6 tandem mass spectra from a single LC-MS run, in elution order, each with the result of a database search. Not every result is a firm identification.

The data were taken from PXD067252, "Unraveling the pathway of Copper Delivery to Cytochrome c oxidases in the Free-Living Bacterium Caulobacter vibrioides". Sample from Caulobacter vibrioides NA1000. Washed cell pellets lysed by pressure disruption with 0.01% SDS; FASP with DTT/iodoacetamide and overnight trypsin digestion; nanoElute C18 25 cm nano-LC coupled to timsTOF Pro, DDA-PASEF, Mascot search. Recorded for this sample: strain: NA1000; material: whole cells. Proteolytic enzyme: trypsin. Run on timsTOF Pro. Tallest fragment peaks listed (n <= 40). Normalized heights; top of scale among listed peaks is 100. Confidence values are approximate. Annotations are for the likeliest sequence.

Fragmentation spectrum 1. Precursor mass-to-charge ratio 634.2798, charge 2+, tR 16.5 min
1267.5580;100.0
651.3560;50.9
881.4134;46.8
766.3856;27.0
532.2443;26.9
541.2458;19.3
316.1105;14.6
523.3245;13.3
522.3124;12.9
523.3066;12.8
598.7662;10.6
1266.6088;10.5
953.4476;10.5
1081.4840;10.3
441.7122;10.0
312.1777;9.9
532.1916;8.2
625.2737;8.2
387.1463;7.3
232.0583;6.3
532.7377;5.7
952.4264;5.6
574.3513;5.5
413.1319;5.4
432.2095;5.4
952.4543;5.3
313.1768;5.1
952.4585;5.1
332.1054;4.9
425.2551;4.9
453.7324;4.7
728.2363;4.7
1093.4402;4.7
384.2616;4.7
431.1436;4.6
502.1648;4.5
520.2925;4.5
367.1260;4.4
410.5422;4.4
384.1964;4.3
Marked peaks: 312.18 [y2], 425.26 [y3], 522.31 [y4], 651.36 [y5], 766.39 [y6], 881.41 [y7], 952.45 [y8], 1081.48 [y9], 541.25 [y9 2+], 598.77 [y10 2+], 316.11 [b3], 387.15 [b4], 1093.44 [b10], 432.21 [y7-H2O 2+], 532.24 [y9-H2O 2+], 532.74 [y9-NH3 2+], 728.24 [b7-H2O], 625.27 [precursor-H2O 2+], 1267.56 [precursor]
Top candidate: ADEADDEPLHR (confident, 99%)
Taxon: Caulobacter vibrioides

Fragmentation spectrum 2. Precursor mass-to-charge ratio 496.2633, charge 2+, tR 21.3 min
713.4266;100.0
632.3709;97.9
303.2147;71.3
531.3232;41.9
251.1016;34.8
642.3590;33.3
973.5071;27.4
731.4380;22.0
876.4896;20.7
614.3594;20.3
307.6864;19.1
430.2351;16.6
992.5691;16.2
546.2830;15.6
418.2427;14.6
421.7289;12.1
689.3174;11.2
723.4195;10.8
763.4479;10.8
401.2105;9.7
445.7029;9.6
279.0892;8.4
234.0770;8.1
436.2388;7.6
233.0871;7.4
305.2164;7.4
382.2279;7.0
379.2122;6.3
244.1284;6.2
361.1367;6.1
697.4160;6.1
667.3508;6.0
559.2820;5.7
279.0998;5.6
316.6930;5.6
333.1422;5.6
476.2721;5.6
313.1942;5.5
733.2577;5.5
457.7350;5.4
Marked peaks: no assignments
Top candidate: no reliable match

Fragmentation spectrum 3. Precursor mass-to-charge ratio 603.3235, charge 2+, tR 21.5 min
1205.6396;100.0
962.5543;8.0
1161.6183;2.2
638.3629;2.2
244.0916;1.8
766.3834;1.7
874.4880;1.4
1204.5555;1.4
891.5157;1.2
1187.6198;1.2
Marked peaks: 638.36 [y6], 891.52 [y8], 962.55 [y9], 244.09 [b3], 766.38 [b8], 874.49 [y8-NH3], 1205.64 [precursor]
Top candidate: GADAPRPTPPAR (probable, 90%)
Taxon: Caulobacter vibrioides

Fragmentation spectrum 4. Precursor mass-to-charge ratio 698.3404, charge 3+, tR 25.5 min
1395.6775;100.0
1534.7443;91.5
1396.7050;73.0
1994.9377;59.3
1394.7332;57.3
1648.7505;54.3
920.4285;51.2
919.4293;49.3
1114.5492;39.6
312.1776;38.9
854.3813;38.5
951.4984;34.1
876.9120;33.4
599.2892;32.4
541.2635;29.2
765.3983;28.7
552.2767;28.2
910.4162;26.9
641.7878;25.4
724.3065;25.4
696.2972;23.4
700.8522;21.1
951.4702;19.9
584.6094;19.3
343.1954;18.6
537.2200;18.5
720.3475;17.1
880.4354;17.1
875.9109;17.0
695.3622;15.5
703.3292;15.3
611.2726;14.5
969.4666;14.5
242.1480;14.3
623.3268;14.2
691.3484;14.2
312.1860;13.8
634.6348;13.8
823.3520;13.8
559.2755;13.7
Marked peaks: 312.18 [y2], 599.29 [y5], 951.50 [y9], 1114.55 [y10], 1534.74 [y14], 875.91 [y16 2+], 919.43 [y17 2+], 343.20 [b4], 559.28 [b6], 1395.68 [b14], 910.42 [y17-H2O 2+], 541.26 [b6-H2O]
Top candidate: VGVSTDPDAHYGPVVSAQ(+0.98)HR (probable, 90%)
Taxon: Caulobacter vibrioides

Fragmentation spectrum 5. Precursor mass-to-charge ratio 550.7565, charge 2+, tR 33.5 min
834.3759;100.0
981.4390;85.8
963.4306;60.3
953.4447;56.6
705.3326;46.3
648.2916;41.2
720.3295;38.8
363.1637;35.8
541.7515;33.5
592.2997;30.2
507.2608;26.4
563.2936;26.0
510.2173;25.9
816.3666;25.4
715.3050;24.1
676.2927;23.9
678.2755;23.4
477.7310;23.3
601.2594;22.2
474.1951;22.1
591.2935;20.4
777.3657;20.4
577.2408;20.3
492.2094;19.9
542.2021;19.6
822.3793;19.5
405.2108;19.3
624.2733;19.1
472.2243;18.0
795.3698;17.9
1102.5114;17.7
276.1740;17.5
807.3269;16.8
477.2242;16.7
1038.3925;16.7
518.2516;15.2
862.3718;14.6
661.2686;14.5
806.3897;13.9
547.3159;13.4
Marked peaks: 510.22 [y5], 953.44 [y8], 477.22 [y8 2+], 276.17 [b2], 405.21 [b3], 591.29 [b4], 720.33 [b5], 777.37 [b6], 834.38 [b7], 981.44 [b8], 363.16 [y4-H2O], 492.21 [y5-H2O], 678.28 [y6-H2O], 807.33 [y7-H2O], 816.37 [b7-H2O], 963.43 [b8-H2O], 563.29 [a4], 541.75 [precursor-H2O 2+]
Top candidate: FKEWEGGFT (confident, 99%)
Taxon: Caulobacter vibrioides

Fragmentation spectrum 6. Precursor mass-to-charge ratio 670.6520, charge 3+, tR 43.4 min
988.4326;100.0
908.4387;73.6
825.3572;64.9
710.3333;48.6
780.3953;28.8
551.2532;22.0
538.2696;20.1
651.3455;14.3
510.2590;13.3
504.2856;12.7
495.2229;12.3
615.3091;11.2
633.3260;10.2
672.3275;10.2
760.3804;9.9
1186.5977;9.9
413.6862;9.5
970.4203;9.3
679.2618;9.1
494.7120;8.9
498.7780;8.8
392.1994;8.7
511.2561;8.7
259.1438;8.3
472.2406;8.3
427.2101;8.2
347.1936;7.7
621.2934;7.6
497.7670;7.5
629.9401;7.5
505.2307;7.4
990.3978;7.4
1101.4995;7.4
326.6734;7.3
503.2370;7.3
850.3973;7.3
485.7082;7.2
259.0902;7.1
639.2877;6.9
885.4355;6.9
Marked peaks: 347.19 [y3], 510.26 [y4], 639.29 [y5], 710.33 [y6], 825.36 [y7], 988.43 [y8], 494.71 [y8 2+], 1101.50 [y9], 551.25 [y9 2+], 504.29 [b4], 651.35 [b5], 908.44 [b7], 621.29 [y5-H2O], 970.42 [y8-H2O], 485.71 [y8-H2O 2+], 259.14 [b2-NH3], 633.33 [b5-H2O]
Top candidate: FKDIFQEIYDAEYAEK via the M+1 peak (possible, 60%); alternatively FKDIFQ(+0.98)EIYDAEYAEK (unlikely, 30%)
Taxon: Caulobacter vibrioides